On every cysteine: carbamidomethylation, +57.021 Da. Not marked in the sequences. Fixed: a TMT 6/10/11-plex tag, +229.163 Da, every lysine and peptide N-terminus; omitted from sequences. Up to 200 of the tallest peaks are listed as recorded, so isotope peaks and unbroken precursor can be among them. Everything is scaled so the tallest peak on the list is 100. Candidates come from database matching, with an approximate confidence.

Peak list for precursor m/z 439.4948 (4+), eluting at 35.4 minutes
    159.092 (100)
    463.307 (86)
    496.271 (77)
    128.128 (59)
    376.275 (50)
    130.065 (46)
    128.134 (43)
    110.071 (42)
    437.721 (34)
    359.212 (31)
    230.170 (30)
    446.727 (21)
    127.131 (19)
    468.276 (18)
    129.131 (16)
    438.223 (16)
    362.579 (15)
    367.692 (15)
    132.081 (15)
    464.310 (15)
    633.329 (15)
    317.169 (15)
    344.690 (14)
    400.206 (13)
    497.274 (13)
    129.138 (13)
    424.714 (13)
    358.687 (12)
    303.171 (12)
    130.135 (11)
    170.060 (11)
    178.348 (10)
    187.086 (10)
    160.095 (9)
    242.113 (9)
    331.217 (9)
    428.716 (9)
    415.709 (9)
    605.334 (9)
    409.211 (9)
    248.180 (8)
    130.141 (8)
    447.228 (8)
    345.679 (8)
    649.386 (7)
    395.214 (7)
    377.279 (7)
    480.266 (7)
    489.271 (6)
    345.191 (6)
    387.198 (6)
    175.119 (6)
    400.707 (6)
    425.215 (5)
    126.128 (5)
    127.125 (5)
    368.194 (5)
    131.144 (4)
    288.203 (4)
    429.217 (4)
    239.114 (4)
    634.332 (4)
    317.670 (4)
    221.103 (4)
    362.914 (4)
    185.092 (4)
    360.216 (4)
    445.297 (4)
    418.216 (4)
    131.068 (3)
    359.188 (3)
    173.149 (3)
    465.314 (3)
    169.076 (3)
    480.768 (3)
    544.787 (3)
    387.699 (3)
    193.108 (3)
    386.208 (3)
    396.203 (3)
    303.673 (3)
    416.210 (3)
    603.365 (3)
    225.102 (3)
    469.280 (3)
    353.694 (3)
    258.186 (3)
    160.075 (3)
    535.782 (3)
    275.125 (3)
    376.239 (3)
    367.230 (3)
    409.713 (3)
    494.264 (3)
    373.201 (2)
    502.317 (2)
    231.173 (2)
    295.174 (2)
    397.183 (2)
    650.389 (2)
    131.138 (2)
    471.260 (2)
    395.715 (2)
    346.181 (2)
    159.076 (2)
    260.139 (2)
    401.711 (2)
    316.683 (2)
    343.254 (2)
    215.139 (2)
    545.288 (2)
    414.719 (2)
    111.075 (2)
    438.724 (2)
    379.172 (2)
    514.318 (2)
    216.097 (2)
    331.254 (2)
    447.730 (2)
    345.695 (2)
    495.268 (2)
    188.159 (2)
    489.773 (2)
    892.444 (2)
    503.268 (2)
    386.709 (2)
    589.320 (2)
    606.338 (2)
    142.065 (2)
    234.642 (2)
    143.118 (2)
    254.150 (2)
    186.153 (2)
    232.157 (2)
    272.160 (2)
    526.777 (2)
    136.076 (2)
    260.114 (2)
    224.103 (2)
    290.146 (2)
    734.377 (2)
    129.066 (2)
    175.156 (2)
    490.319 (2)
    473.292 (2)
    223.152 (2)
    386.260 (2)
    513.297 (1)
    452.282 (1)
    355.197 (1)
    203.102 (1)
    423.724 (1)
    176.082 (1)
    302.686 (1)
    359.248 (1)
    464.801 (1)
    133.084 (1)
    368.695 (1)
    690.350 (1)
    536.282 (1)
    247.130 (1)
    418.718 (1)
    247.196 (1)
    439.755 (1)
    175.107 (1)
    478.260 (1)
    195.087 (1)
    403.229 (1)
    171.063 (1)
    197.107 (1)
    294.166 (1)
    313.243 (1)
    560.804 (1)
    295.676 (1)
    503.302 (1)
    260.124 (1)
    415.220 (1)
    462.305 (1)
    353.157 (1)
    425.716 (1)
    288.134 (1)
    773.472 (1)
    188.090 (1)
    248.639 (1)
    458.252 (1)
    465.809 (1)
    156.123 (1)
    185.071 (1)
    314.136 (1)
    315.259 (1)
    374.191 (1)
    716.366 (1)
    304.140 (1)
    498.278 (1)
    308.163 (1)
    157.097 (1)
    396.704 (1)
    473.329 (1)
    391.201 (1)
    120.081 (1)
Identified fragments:
376.28 → y1+ +K
463.31 → y2+ +S
232.16 → y2++
649.39 → y3+ +W
359.21 → b1+ +E
496.27 → b2+ +H
248.64 → b2++
633.33 → b3+ +H
317.17 → b3++
734.38 → b4+ +T
367.69 → b4++
418.22 → b5++ +T
892.44 → b6+ +G
446.73 → b6++
503.27 → b7++ +L
690.35 → b10++ +TWS
359.25 → y1-NH3+
445.30 → y2-H2O+
223.15 → y2-H2O++
316.68 → y3-NH3++
478.26 → b2-H2O+
308.16 → b3-H2O++
716.37 → b4-H2O+
358.69 → b4-H2O++
409.21 → b5-H2O++
437.72 → b6-H2O++
494.26 → b7-H2O++
544.79 → b8-H2O++
331.22 → a1+
468.28 → a2+
605.33 → a3+
159.08 → internal-TG
175.11 → internal-TT-CO
185.09 → internal-TT-H2O
203.10 → internal-TT
215.14 → internal-LT
221.10 → internal-HT-H2O
239.11 → internal-HT
242.11 → internal-TTG-H2O
247.13 → internal-HH-CO
254.15 → internal-TGL-H2O
260.12 → internal-TTG
260.14 → internal-TW-CO
272.16 → internal-TGL
275.13 → internal-HH
288.13 → internal-TW
397.18 → internal-HTTG
110.07 → immonium H
159.09 → immonium W
230.17 → intact tag
126.13 → reporter ion
127.13 → reporter ion
127.13 → reporter ion
128.13 → reporter ion
128.13 → reporter ion
129.13 → reporter ion
129.14 → reporter ion
130.14 → reporter ion
130.14 → reporter ion
131.14 → reporter ion
131.14 → reporter ion
111.08 → immonium H isotope
160.10 → immonium W isotope
231.17 → intact tag isotope
317.67 → b3++ isotope
359.19 → b4-H2O++ isotope
360.22 → b1+ isotope
368.19 → b4++ isotope
368.70 → b4++ 2nd isotope
377.28 → y1+ isotope
409.71 → b5-H2O++ isotope
418.72 → b5++ isotope
438.22 → b6-H2O++ isotope
438.72 → b6-H2O++ 2nd isotope
447.23 → b6++ isotope
447.73 → b6++ 2nd isotope
464.31 → y2+ isotope
465.31 → y2+ 2nd isotope
469.28 → a2+ isotope
497.27 → b2+ isotope
498.28 → b2+ 2nd isotope
545.29 → b8-H2O++ isotope
606.34 → a3+ isotope
634.33 → b3+ isotope
650.39 → y3+ isotope
Candidate: EHHTTGLTWSK
ID confidence: 99%
PTMs: only the fixed ones; Formula: C73[13C]8H125N19[15N]2O22; Theoretical neutral mass: 1753.9517 Da; Intensity explained: 70%; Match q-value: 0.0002; Observed mass: 1753.950 Da; Residues whose order the peaks leave open: none

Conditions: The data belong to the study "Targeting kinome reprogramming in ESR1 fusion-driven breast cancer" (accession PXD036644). Species listed for the study: Homo sapiens and Mus musculus. Cryo-pulverized tumors lysed in 8M urea, LysC/trypsin digested, TMT11 labelled, high-pH RP fractionated (96 to 25 fractions); Fe-NTA phosphopeptide enrichment; Easy-nLC 1200 with Orbitrap Fusion Lumos, HCD. Conditions of this sample: material: patient-derived xenograft tumor; clinical group: ER-positive breast cancer; fraction: 05. The protease here was trypsin. Fragmentation mode: HCD.